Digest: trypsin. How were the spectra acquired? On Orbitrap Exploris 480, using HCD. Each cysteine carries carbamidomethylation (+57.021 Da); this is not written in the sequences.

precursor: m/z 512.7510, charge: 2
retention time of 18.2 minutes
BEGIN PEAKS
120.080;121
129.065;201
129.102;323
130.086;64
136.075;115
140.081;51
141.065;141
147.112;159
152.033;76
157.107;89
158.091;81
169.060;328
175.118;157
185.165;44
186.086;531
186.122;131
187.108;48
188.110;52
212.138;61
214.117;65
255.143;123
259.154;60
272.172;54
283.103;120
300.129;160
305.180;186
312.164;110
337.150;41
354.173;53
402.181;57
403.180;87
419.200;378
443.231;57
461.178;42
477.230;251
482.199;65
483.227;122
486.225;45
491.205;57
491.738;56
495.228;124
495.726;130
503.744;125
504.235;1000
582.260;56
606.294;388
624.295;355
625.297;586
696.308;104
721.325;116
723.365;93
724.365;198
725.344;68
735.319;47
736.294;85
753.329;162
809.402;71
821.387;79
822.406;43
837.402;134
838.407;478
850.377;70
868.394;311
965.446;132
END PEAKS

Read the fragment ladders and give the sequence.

The precursor, m/z 512.7510 with charge state 2+, has neutral mass 1023.487 Da.

The y ions, taken from the C-terminus, build up from water plus a proton (19.018):
y1 175.118: +156.100 = R
y2 272.172: +97.054 = P
y4 443.231: +171.059 = possibly G + N (order not shown)
y5 606.294: +163.063 = Y
y6 721.325: +115.031 = D
y7 868.394: +147.069 = F
What is left from the last y ion to MH+: 156.10 = R

Take a proton (1.007) as the start and read the b series from the N-terminus:
b 419.200: +418.193 = a stretch of undetermined residues
b 582.260: +163.060 = Y
b 696.308: +114.048 = N
b 753.329: +57.021 = G
b 850.377: +97.048 = P
Delta mass, final b ion to full peptide (MH+ minus water): 156.11 = R

The peptide that matches is RFDYNGPR, with a calculated mass of 1023.489 Da.

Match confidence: 99%
Matched peaks: parent-NH3++ 504.24; y5 606.29; b3 419.20; y7 868.39; b6 753.33; y1 175.12; parent-H2O++ 503.74; y2-NH3 255.14; immonium F 120.08; y6 721.33; immonium Y 136.08; y3-NH3 312.16; b5 696.31; y1-H2O 157.11; b6-NH3 736.29; y1-NH3 158.09; b7 850.38; b3-NH3 402.18; y4 443.23; b4 582.26; y2 272.17; b6-H2O 735.32